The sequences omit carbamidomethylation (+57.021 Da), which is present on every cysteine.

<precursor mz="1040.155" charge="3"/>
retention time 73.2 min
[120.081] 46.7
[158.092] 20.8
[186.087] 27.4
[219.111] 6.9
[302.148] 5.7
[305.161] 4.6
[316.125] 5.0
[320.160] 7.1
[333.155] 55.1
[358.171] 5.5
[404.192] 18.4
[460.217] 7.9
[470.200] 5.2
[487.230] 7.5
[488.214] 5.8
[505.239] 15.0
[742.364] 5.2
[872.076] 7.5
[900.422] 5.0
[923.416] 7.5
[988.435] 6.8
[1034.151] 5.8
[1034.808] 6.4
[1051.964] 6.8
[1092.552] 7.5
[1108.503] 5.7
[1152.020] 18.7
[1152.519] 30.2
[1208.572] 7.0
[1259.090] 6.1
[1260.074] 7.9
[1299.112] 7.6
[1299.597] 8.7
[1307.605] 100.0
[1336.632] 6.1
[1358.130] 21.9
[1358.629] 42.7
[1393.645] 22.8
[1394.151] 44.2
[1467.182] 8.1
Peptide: NAFATPTISLQESCDYLDRGQPASSFSR (probable, 90%)
Monoisotopic mass: 3117.4462 Da
Matched intensity: 92%
Cleavages seen: 12 of 27
Species: Homo sapiens
Order not shown by the fragments: N1-A2, Q11-E12, S13-D15, Y16-D18, R19-R28
What each peak is:
y10	1092.552
y13++ +YLD	742.364
y16++ +SCD	923.416
y18++ +QE	1051.964
y19++ +L	1108.503
y20++ +S	1152.020
y21++ +I	1208.572
y22++ +T	1259.090
y23++ +P	1307.605
y24++ +T	1358.130
y25++ +A	1393.645
y26++ +F	1467.182
b2 +NA	186.087
b3 +F	333.155
b4 +A	404.192
b5 +T	505.239
y9-NH3++	460.217
y23-NH3++	1299.112
b3-NH3	316.125
b5-H2O	487.230
b5-NH3	488.214
b23-NH3++	1260.074
a2	158.092
a3	305.161
p-H2O+++	1034.151
int(AF)	219.111
int(FAT-H2O)	302.148
int(FAT)	320.160
immonium F	120.081
y20++ isotope	1152.519
y24++ isotope	1358.629
y25++ isotope	1394.151

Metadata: Biological source: Homo sapiens. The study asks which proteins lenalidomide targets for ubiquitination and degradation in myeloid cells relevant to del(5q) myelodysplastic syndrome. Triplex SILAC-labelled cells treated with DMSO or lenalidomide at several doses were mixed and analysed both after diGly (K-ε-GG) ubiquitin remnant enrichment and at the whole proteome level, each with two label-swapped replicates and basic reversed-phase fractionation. Sample details: extract: whole proteome; method: triplex SILAC (light/medium/heavy), basic reversed-phase fractionation, Q Exactive; silac mix: light lenalidomide 1 uM, medium lenalidomide 10 uM, heavy DMSO; fraction: 11. Digestion was done with trypsin. The peptide ions were fragmented by HCD.